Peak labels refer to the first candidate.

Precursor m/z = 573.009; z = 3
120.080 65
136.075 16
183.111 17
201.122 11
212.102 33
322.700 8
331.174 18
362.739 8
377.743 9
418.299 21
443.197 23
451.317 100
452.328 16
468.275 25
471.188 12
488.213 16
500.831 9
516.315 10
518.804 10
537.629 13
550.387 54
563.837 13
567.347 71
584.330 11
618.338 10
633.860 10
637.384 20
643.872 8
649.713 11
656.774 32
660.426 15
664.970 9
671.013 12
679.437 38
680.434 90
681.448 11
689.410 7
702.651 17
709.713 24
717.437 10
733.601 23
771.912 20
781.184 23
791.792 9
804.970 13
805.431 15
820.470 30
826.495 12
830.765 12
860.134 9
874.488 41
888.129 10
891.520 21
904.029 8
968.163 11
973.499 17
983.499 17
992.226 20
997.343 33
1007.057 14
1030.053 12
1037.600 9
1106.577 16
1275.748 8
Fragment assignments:
451.317	y1 +K(tmtpro)
550.387	y2 +V
679.437	y3 +E
826.495	y4 +F
1037.600	y6 +PN
468.275	b1 +(tmtpro)-Y
567.347	b2 +V
680.434	b3 +L
891.520	b5 +PN
874.488	b5-NH3
212.102	internal PN
488.213	internal PNFE
120.080	immonium F
136.075	immonium Y
Sequences that fit: {"(tmtpro)-YVLPNFEVK(tmtpro)": "99%"}
Mods: a TMTpro tag on the N-terminus and a TMTpro tag on K9
Chemical formula: C70[13C]14H131N13[15N]4O20
Cleavages seen: 7 of 8
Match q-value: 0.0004
Neutral mass: 1716.005 Da

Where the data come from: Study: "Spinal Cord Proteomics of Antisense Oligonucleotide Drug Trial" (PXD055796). The sample was taken from Homo sapiens. Sample details: run type: fraction series; material: spinal cord tissue; extract: high-pH reversed-phase peptide fraction; fraction: 23. enzyme=trypsin. Instrument: Orbitrap Astral; fragmentation: HCD.